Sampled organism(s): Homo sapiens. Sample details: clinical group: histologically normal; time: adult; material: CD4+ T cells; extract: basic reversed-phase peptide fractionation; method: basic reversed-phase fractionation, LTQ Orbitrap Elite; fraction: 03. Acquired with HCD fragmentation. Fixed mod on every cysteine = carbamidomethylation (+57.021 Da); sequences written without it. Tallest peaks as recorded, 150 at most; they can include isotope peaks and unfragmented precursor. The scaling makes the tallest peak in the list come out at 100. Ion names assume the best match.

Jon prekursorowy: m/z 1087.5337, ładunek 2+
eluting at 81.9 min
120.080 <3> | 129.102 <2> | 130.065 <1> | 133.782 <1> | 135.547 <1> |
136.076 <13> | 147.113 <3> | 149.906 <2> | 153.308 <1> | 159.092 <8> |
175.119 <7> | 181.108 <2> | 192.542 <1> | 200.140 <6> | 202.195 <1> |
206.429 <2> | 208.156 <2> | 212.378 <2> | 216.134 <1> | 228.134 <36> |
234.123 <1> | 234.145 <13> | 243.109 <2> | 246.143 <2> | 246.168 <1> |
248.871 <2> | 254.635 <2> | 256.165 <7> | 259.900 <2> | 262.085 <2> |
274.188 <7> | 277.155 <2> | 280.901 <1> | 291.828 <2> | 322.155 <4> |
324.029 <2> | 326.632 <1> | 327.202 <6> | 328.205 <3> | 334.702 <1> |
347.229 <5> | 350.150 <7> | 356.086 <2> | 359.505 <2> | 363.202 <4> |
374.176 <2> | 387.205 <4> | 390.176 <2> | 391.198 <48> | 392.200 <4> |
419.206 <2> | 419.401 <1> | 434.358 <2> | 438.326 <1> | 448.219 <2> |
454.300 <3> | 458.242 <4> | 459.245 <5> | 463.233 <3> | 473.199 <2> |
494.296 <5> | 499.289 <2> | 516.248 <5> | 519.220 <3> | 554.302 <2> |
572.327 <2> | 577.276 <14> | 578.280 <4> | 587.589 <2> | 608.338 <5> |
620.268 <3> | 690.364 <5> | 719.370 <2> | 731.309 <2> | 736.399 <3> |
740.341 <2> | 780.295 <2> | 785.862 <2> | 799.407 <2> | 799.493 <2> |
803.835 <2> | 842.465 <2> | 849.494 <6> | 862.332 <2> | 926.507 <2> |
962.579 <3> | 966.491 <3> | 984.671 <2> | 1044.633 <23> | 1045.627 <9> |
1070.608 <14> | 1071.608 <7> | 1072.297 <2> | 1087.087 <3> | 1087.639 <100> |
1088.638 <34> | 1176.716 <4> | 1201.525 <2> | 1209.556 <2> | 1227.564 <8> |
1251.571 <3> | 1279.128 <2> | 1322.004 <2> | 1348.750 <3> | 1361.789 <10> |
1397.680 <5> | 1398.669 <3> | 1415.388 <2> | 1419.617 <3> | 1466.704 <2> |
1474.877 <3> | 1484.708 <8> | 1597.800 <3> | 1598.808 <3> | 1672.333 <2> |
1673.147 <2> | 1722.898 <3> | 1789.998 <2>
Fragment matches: 147.113 (y1+ +K) | 234.145 (y2+ +S) | 347.229 (y3+ +I) | 494.296 (y4+ +F) | 608.338 (y5+ +N) | 736.399 (y6+ +Q) | 966.491 (y8+ +TE) | 1227.564 (y10+ +TC) | 1397.680 (y12+ +GL) | 1484.708 (y13+ +S) | 1597.800 (y14+ +L) | 799.407 (y14++) | 228.134 (b2+ +[Carbamyl]-AL) | 391.198 (b3+ +Y) | 577.276 (b4+ +W) | 690.364 (b5+ +L) | 129.102 (y1-H2O+) | 216.134 (y2-H2O+) | 719.370 (y6-NH3+) | 1209.556 (y10-H2O+) | 1466.704 (y13-H2O+) | 200.140 (a2+) | 363.202 (a3+) | 243.109 (QN internal) | 262.085 (TC internal) | 277.155 (LY internal) | 322.155 (YW-CO internal) | 350.150 (YW internal) | 387.205 (WLS internal) | 390.176 (QNF internal) | 463.233 (LYW internal) | 473.199 (TEQN internal) | 519.220 (EQNF internal) | 120.080 (F immonium) | 136.076 (Y immonium) | 159.092 (W immonium) | 392.200 (b3+ M+1) | 578.280 (b4+ M+1) | 1598.808 (y14+ M+1)
Likeliest peptide: [Carbamyl]-ALYWLSGLTCTEQNFISK 99%
PTMs: carbamylation on the N-terminus
Formula: C98H148N24O30S
Monoisotopic mass: 2173.0514 Da
Bond coverage: 13 of 17
Protein match: S-formylglutathione hydrolase (ESD, P10768)
Protein's organism: Homo sapiens
Neutral mass: 2173.053 Da